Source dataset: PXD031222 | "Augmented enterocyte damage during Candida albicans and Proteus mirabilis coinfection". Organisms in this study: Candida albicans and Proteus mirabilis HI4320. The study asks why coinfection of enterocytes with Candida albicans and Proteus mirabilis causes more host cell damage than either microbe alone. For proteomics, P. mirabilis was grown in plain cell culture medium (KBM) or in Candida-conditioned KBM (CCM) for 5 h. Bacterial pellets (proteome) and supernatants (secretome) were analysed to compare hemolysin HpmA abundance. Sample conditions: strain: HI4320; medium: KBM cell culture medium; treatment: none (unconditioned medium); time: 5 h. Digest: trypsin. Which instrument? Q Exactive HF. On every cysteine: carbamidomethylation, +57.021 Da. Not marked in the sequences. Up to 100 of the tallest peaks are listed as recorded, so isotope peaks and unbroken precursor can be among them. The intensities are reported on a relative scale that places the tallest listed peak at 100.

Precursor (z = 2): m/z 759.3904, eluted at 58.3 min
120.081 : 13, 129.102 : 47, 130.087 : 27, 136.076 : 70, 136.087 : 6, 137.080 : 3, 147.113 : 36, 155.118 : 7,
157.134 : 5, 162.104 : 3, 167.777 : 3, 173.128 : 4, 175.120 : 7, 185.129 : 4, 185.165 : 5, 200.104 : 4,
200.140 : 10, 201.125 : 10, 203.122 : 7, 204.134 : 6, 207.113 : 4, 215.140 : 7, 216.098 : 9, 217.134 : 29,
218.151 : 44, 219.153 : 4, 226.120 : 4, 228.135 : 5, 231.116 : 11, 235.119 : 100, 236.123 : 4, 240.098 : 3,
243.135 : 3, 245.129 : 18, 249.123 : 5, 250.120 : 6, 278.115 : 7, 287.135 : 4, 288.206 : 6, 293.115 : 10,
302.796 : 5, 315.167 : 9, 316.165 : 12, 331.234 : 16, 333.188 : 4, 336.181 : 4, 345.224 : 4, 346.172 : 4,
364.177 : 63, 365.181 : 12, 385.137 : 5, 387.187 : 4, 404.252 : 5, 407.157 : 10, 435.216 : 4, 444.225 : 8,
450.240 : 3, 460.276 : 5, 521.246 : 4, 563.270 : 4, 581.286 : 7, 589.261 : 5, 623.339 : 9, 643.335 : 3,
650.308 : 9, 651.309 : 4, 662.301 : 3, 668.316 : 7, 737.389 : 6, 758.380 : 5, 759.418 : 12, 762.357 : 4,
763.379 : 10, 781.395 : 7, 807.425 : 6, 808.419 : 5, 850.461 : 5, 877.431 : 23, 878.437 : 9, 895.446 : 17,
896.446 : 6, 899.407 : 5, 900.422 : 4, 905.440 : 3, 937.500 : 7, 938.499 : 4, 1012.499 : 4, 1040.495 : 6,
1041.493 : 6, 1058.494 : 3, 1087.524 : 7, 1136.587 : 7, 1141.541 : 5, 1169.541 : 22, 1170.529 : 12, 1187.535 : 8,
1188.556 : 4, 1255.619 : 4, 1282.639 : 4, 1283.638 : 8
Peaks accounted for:
| m/z | ion |
|---|---|
| 235.119 | b2 |
| 136.076 | Y immonium |
| 364.177 | b3-H2O |
| 129.102 | y1-H2O |
| 218.151 | y2 |
| 147.113 | y1 |
| 217.134 | int PF-CO |
| 130.087 | y1-NH3 |
| 877.431 | b8-H2O |
| 1169.541 | b10-H2O |
| 245.129 | int PF |
| 895.446 | b8 |
| 331.234 | y3 |
| 120.081 | F immonium |
| 316.165 | int PFA |
| 365.181 | b3-H2O isotope |
| 1170.529 | b10-NH3 |
| 763.379 | b7-H2O |
| 201.125 | y2-NH3 |
| 200.140 | y2-H2O |
| 407.157 | int NYE |
| 293.115 | int YE |
| 878.437 | b8-H2O isotope |
| 650.308 | b6-H2O |
| 623.339 | y5 |
| 216.098 | int QS |
| 315.167 | int SLN |
| 1187.535 | b10 |
| 1283.638 | y11 |
| 444.225 | int PFAQ |
| 1136.587 | y10 |
| 937.500 | y8 |
| 781.395 | b7 |
| 668.316 | b6 |
| 581.286 | b5 |
| 278.115 | int NY |
| 215.140 | int EI-CO |
| 1040.495 | b9-H2O |
| 896.446 | b8 isotope |
| 737.389 | y6 |
| 250.120 | int NY-CO |
| 1041.493 | b9-H2O isotope |
| 850.461 | y7 |
| 228.135 | int LN |
| 460.276 | y4 |
| 157.134 | int IA-CO |
| 236.123 | b2 isotope |
| 185.129 | int IA |
| 200.104 | int AQ |
| 1282.639 | b11-H2O |
| 563.270 | b5-H2O |
| 521.246 | b9-NH3 2+ |
| 435.216 | b4-H2O |
| 219.153 | y2 isotope |
| 287.135 | int AQS |
| 938.499 | y8 isotope |
| 651.309 | b6-H2O isotope |
| 243.135 | int EI |
| 1058.494 | b9 |
| 137.080 | Y immonium isotope |
Shortlist:
- HPFAQSLNYEIAK, 99%
Mods: none; Theoretical neutral mass: 1516.7674 Da; Protein match: Phosphate acetyltransferase (pta, B4EZE0); Location: 114-126; Taxon: Proteus mirabilis; Stretches of unproven order: H1-P2, A4-Q5